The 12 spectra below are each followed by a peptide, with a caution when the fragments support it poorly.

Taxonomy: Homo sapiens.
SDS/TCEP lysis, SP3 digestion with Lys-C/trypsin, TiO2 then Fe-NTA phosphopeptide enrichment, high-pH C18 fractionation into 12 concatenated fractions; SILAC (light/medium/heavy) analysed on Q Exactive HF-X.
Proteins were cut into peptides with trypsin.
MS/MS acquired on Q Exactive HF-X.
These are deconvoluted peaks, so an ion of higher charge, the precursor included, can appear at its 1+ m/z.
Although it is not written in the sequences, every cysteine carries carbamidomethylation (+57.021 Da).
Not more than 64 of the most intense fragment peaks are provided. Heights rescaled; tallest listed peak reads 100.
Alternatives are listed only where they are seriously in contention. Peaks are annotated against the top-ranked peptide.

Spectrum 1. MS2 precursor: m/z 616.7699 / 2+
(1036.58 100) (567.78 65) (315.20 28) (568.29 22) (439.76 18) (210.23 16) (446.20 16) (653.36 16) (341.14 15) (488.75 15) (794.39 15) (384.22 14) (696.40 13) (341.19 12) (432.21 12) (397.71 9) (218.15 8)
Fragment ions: y2 = 218.15 | y3 = 315.20 | y7 = 794.39 | y4-H3PO4 = 384.22 | y7-H3PO4 = 696.40 | y8-H3PO4^2+ = 432.21 | y9-H3PO4^2+ = 488.75 | b4-H3PO4 = 341.19 | b7-H3PO4 = 653.36 | precursor-H3PO4^2+ = 567.78
Match: SALS[+79.9663]PSKS[+79.9663]PAK, probability 95%
Modified residues: phosphorylation on S4 and phosphorylation on S8; Matched intensity: 50%

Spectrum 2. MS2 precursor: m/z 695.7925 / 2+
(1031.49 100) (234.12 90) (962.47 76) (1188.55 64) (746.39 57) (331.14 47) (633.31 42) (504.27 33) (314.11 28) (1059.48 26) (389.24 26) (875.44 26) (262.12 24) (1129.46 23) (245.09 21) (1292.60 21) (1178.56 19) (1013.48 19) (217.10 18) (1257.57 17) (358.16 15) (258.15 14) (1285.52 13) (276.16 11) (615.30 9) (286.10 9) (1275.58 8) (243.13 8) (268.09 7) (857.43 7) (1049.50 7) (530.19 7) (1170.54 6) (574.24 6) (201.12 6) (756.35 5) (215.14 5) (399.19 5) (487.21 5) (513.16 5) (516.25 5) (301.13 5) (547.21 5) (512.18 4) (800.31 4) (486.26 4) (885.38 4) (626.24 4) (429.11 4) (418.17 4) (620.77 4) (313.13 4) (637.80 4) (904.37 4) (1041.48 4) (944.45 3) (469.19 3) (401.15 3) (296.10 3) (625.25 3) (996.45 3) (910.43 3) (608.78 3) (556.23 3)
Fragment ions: y2 = 276.16 | y3 = 389.24 | y4 = 504.27 | y5 = 633.31 | y6 = 746.39 | y7 = 875.44 | y8 = 962.47 | y9 = 1129.46 | b2 = 262.12 | b3 = 429.11 | y2-H2O = 258.15 | y4-H2O = 486.26 | y5-H2O = 615.30 | y7-H2O = 857.43 | y8-H2O = 944.45 | y9-H3PO4 = 1031.49 | y9-H3PO4^2+ = 516.25 | y9-H2O^2+ = 556.23 | y10-H3PO4 = 1178.56 | b2-NH3 = 245.09 | b3-H3PO4 = 331.14 | b4-H3PO4 = 418.17 | b5-H3PO4 = 547.21 | b8-H3PO4 = 904.37 | a2 = 234.12 | int. EI-CO = 215.14 | int. EI = 243.13 | int. IED = 358.16 | int. EIED = 487.21
Match: NFS[+79.9663]SEIEDLEK, probability 99%
Modified residues: phosphorylation on S3; Matched intensity: 67%

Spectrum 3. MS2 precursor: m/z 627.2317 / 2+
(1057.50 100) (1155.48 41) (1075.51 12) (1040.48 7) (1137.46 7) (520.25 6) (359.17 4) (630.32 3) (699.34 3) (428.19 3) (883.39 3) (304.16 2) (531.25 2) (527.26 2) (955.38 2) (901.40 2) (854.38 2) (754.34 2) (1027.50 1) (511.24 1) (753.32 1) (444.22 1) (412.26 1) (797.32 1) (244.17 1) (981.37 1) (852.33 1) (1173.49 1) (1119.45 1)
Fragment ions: y2 = 304.16 | b3 = 359.17 | y4-H3PO4 = 444.22 | y5-H3PO4 = 531.25 | y6-H3PO4 = 630.32 | y7-H3PO4 = 797.32 | b4-H3PO4 = 428.19 | b5-H3PO4 = 527.26 | b8-H3PO4 = 852.33 | b9-H3PO4 = 981.37
Match: RSDS[+79.9663]VSAS[+79.9663]ER, probability 65% or RSDS[+79.9663]VS[+79.9663]ASER, probability 20%
The doubt is over which residue is modified.

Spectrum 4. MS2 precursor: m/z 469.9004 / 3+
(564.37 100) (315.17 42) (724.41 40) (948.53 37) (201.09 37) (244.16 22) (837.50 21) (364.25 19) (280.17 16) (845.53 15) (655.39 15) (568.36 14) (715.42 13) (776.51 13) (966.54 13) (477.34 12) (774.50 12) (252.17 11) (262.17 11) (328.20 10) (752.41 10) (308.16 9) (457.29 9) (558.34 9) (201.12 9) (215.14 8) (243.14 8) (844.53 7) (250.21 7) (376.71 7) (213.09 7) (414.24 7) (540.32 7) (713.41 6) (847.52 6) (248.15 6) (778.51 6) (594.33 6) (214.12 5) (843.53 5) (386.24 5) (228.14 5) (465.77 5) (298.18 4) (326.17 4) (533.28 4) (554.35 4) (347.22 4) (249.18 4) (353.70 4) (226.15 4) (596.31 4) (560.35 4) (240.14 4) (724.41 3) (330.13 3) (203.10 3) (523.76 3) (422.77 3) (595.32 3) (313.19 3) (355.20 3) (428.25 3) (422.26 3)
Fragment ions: y4 = 457.29 | y5 = 558.34 | y6 = 655.39 | y6^2+ = 328.20 | y5-H2O = 540.32 | y7-H3PO4 = 724.41 | y8-H3PO4 = 837.50 | y9-H3PO4 = 966.54 | y9-H2O^2+ = 523.76 | b2-H2O = 213.09 | b3-H2O = 326.17 | a2 = 203.10
Match: ETIELS[+79.9663]PTGRPK, probability 99%
Modified residues: phosphorylation on S6; Matched intensity: 20%

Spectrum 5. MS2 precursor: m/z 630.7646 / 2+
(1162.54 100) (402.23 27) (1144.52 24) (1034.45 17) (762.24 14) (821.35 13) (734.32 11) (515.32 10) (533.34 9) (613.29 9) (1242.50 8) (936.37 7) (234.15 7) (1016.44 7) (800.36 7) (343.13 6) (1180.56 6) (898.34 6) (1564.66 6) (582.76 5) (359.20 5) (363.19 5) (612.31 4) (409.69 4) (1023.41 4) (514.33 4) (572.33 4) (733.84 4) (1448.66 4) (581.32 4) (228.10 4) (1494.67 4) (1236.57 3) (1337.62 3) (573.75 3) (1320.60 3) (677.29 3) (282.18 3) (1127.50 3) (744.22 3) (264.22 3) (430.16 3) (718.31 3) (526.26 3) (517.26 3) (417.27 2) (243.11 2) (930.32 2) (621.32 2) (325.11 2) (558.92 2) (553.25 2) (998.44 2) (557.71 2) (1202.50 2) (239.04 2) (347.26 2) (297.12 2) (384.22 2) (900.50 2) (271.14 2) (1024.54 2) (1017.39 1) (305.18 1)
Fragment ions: y3 = 363.19 | y8 = 1017.39 | b7 = 898.34 | b9^2+ = 557.71 | b7-H3PO4 = 800.36 | b9-H3PO4 = 1016.44
Match: RSRS[+79.9663]ESDSEK, probability 40% or RSRSES[+79.9663]DSEK, probability 30% or RS[+79.9663]RSESDSEK, probability 20%
The doubt is over which residue is modified.

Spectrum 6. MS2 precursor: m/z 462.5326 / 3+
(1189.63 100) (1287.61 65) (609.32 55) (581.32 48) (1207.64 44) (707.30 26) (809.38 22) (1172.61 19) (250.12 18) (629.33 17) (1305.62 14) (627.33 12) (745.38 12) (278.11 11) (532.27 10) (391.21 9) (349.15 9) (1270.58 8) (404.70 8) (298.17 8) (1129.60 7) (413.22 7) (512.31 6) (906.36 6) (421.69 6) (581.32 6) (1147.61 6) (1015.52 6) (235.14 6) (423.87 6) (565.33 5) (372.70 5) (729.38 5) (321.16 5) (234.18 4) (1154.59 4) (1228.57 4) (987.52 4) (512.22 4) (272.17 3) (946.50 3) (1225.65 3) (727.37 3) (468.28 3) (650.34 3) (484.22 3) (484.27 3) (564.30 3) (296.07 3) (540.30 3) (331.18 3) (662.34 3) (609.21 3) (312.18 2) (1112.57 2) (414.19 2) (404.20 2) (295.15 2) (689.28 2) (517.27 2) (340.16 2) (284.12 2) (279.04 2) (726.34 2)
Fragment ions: y2 = 312.18 | y3 = 413.22 | y4 = 484.27 | y5 = 581.32 | b4^2+ = 284.12 | y2-NH3 = 295.15 | y6-H3PO4 = 650.34 | b4-H3PO4^2+ = 235.14 | b5-H3PO4 = 540.30 | b6-H3PO4 = 707.30
Match: S[+79.9663]RSRAS[+79.9663]PATHR, probability 50% or SRS[+79.9663]RAS[+79.9663]PATHR, probability 45%
The doubt is over which residue is modified.

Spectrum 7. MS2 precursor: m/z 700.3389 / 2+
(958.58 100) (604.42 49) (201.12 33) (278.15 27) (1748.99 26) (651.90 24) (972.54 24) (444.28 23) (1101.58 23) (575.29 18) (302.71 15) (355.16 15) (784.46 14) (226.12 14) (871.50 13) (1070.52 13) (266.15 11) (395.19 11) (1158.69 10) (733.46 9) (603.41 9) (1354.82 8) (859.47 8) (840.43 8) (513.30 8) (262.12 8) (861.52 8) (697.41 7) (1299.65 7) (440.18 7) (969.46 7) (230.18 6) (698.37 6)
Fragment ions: y4 = 444.28 | y9 = 969.46 | y10 = 1070.52 | b2 = 201.12 | y5-H3PO4 = 513.30 | y7-H3PO4 = 697.41 | y8-H3PO4 = 784.46 | y9-H3PO4 = 871.50 | y10-H3PO4 = 972.54 | y11-H3PO4 = 1101.58
Match: SLETSSALS[+79.9663]PSLK, probability 95%
Modified residues: phosphorylation on S9; Matched intensity: 29%

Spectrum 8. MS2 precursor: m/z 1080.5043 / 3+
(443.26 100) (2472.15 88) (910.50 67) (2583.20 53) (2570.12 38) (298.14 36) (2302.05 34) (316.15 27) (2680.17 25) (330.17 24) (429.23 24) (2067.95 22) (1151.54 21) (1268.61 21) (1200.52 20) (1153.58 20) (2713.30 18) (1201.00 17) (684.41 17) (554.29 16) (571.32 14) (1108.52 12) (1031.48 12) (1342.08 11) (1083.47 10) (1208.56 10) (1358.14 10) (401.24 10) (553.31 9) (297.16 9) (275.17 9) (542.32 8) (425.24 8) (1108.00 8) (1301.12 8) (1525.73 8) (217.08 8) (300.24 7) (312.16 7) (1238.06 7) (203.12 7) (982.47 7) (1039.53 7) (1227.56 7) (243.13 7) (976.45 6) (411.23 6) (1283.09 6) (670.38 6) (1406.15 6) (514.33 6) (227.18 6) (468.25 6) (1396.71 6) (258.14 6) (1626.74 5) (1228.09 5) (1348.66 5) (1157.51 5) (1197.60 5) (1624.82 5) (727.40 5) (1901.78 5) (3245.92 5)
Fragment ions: y2 = 275.17 | y4 = 443.26 | y5 = 571.32 | y6 = 684.41 | y8 = 910.50 | y9 = 1039.53 | y10 = 1153.58 | y11 = 1268.61 | y12 = 1396.71 | y13 = 1525.73 | y14 = 1624.82 | y19^2+ = 1083.47 | y21^2+ = 1200.52 | y23 = 2570.12 | y25^2+ = 1406.15 | b3 = 316.15 | b4 = 429.23 | b5 = 542.32 | b6 = 670.38 | b7 = 727.40 | y2-NH3 = 258.14 | y5-NH3 = 554.29 | y19-H3PO4 = 2067.95 | y20-H3PO4^2+ = 1108.00 | y21-H3PO4 = 2302.05 | y21-H3PO4^2+ = 1151.54 | y23-H3PO4 = 2472.15 | y24-H2O = 2680.17 | y25-H3PO4 = 2713.30 | b3-H2O = 298.14 | b4-H2O = 411.23 | a4 = 401.24 | a5 = 514.33 | int. SE = 217.08 | int. LL = 227.18 | int. EL = 243.13 | int. QPA = 297.16 | int. SEL-H2O = 312.16 | int. SEL = 330.17 | int. PEIQ = 468.25
Match: VSELLQGLSFS[+79.9663]GDSDVEKDNEPEIQPAQK, probability 50% or VSELLQGLSFSGDS[+79.9663]DVEKDNEPEIQPAQK, probability 45%
The doubt is over which residue is modified.

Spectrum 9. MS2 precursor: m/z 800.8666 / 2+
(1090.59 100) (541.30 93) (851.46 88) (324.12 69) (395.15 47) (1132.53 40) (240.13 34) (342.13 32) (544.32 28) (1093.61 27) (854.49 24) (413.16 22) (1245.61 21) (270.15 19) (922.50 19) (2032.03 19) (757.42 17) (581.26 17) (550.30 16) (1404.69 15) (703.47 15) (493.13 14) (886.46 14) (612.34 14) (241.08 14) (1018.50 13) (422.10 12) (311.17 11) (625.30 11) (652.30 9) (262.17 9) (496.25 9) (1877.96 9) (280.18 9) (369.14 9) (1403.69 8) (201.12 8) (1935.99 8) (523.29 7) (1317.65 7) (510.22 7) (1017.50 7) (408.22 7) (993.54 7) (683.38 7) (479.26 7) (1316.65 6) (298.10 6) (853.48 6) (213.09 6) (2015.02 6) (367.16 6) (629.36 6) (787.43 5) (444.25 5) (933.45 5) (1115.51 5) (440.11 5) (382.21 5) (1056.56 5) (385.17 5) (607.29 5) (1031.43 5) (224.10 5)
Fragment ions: y4 = 444.25 | y5 = 541.30 | y6 = 612.34 | y7 = 683.38 | y9 = 851.46 | y10 = 922.50 | y11 = 993.54 | y12 = 1090.59 | b3 = 440.11 | y5-H2O = 523.29 | b2-H3PO4 = 241.08 | b3-H3PO4 = 342.13 | b3-H2O = 422.10 | b4-H2O = 493.13 | b5-H3PO4 = 510.22 | b6-H3PO4 = 581.26 | b7-H3PO4 = 652.30 | int. APA = 240.13 | int. TAP = 270.15 | int. APAA = 311.17 | int. PAAPA = 408.22 | int. PAAPAA = 479.26
Match: [+42.0106]-S[+79.9663]ETAPAAPAAAPPAEK, probability 98%
Modified residues: acetylation on the N-terminus and phosphorylation on S1; Matched intensity: 48%

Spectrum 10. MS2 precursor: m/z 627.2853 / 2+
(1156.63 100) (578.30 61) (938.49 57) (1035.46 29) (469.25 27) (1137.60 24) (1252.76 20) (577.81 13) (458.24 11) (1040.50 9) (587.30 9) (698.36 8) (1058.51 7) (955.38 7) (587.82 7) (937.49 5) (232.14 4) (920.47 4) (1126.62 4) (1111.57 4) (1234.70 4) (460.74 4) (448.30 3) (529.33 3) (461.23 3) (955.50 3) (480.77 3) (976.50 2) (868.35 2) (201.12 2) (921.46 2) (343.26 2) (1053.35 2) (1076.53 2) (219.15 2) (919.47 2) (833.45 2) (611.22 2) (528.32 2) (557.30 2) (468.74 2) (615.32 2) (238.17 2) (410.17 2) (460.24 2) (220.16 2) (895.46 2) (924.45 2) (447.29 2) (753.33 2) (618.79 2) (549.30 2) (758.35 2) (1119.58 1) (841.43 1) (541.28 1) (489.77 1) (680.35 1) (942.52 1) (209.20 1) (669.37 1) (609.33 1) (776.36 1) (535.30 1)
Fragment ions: y2 = 232.14 | y4 = 458.24 | b5 = 615.32 | y5-H3PO4 = 541.28 | y6-H3PO4 = 669.37 | y8-NH3 = 1035.46 | b6-H3PO4 = 698.36 | b8-H3PO4 = 924.45 | precursor-H3PO4^2+ = 578.30
Match: NSERKT[+79.9663]PEGR, probability 90%
Modified residues: phosphorylation on T6; Matched intensity: 24%

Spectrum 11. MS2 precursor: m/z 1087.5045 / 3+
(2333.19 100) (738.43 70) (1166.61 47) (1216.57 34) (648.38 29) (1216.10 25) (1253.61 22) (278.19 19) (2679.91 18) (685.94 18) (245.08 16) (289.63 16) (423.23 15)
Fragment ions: y7 = 738.43 | y12 = 1253.61 | y23-H3PO4^2+ = 1166.61 | int. PPDLPK = 648.38
Match: SADEADELPPDLPKPPS[+79.9663]PAPSSEDPGLAQPR, probability 60%

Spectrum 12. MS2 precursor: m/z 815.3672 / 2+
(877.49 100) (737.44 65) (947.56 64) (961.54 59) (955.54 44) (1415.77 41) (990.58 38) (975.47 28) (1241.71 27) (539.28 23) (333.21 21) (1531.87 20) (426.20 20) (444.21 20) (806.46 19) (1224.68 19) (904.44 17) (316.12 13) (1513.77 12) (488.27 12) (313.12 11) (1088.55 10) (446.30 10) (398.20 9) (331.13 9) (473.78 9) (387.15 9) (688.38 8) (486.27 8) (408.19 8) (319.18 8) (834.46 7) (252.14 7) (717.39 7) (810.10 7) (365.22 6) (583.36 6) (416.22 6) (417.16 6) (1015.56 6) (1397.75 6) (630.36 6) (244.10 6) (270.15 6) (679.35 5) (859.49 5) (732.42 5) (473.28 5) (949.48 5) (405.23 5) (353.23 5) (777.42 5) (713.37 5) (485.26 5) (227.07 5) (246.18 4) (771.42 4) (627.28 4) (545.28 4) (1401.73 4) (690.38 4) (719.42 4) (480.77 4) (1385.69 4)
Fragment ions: y2 = 246.18 | y3 = 333.21 | y4 = 446.30 | y5 = 583.36 | y7 = 737.44 | y8 = 904.44 | y9 = 975.47 | y10 = 1088.55 | y7-H2O = 719.42 | y8-H3PO4 = 806.46 | y9-H3PO4 = 877.49 | y10-H3PO4 = 990.58 | y13-H3PO4^2+ = 679.35 | b3-H3PO4 = 244.10 | b4-H3PO4 = 331.13 | b5-H3PO4 = 444.21 | int. PGHI = 405.23
Match: SSS[+79.9663]SLLAS[+79.9663]PGHISVK, probability 55% or SSSS[+79.9663]LLAS[+79.9663]PGHISVK, probability 40%
The doubt is over which residue is modified.